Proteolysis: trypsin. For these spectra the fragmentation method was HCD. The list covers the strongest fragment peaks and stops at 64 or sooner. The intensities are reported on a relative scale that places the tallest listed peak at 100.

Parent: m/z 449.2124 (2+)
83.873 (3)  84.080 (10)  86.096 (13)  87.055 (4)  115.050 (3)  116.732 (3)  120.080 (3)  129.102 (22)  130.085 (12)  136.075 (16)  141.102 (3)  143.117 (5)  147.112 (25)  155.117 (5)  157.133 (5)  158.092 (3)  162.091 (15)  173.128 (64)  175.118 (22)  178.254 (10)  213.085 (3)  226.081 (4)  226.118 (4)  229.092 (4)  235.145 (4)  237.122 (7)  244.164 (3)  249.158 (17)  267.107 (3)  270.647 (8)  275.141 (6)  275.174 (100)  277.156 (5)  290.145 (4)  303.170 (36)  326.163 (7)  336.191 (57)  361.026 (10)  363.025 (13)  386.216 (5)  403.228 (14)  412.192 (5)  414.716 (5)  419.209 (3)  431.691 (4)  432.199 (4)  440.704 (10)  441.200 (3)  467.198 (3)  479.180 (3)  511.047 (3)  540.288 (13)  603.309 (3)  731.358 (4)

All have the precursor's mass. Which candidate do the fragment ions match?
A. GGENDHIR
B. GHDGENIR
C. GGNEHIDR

GGNEHIDR, candidate C. The b and y ions that match come to 4 for A, 1 for B and 7 for C.

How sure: 99%
Fragment annotation:
y1: 175.118
y3: 403.228
y4: 540.288
Imm-L/I: 86.096
y4^2: 270.647
y5-H2O^2: 326.163
b3: 229.092
y2: 290.145
a2: 87.055
b2: 115.050
y1-NH3: 158.092